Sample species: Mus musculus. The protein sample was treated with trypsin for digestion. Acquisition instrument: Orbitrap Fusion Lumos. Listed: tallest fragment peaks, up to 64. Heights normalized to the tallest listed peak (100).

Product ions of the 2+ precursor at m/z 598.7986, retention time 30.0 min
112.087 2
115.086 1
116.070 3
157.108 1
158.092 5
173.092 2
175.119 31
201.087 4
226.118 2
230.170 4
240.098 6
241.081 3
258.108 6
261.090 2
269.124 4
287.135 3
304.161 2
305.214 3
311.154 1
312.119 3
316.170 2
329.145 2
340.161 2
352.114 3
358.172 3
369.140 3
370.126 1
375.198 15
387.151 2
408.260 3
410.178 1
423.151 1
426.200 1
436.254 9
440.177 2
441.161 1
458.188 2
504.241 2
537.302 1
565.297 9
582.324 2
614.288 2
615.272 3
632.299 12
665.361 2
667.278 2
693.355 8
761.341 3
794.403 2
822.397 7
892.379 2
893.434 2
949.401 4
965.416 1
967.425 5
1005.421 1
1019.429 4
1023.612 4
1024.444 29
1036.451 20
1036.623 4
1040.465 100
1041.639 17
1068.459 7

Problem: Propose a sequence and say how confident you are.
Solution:
#1 (+304.21)-MEQEAER - confident, 99%

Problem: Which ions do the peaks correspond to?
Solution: [(112.087, "imm(R-NH3)"), (157.108, "y1-H2O"), (158.092, "y1-NH3"), (175.119, "y1"), (287.135, "y2-NH3"), (304.161, "y2"), (305.214, "whole tag"), (329.145, "int(QEA)"), (358.172, "y3-NH3"), (369.140, "int(EQE-H2O)"), (375.198, "y3"), (387.151, "int(EQE)"), (408.260, "a1"), (436.254, "b1"), (458.188, "int(EQEA)"), (504.241, "y4"), (537.302, "a2"), (565.297, "b2"), (614.288, "y5-H2O"), (615.272, "y5-NH3"), (632.299, "y5"), (665.361, "a3"), (693.355, "b3"), (761.341, "y6"), (794.403, "a4"), (822.397, "b4"), (893.434, "b5")]

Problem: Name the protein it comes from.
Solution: RNA-binding protein 25 (Rbm25, B2RY56), residues 560 to 566.